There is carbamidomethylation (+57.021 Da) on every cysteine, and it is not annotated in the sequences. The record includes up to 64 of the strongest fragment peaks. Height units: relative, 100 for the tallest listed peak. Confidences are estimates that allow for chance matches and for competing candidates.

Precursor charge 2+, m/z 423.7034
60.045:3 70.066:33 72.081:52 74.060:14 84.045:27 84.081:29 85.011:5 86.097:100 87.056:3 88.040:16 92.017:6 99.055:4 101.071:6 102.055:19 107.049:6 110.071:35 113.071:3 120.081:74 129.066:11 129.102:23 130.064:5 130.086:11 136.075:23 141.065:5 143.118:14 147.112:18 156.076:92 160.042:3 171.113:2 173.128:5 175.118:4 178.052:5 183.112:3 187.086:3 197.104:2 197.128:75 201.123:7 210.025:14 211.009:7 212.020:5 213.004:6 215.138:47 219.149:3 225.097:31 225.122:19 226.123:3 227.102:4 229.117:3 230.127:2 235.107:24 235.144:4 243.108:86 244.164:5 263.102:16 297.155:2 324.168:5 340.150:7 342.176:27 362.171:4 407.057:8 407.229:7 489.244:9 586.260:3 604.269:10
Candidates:
1. ELDFVSH 99%
Modified residues: none
Formula: C38H55N9O13
Calculated monoisotopic mass: 845.3919 Da
Error: +0.4 ppm
Cleavages seen: 5 of 6
Protein: Nucleobindin-1 (NUCB1, Q02818)
Organism: Homo sapiens
Precursor neutral mass: 845.392 Da
Residues whose order the peaks leave open: E1-L2
What each peak is: y1 (156.076); y2 (243.108); y3 (342.176); y4 (489.244); y5 (604.269); y2-H2O (225.097); y3-H2O (324.168); y5-H2O (586.260); b2-H2O (225.122); b3-H2O (340.150); a1 (102.055); a2 (215.138); internal LD-CO (201.123); internal LD (229.117); internal DF-CO (235.107); internal DF (263.102); internal DFV (362.171); S immonium (60.045); V immonium (72.081); E-H2O immonium (84.045); L/I immonium (86.097); D immonium (88.040); H immonium (110.071); F immonium (120.081)

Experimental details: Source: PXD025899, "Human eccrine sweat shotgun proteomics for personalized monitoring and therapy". organism=Homo sapiens. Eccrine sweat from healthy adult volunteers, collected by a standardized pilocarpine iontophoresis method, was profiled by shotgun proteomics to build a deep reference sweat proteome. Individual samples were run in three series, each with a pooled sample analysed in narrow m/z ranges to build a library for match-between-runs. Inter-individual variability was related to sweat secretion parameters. Recorded for this sample: material: eccrine sweat; clinical group: healthy. Digestion: trypsin. The experiment used Q Exactive Plus as its mass spectrometer. Note that fragments of known charge are reported as if singly charged.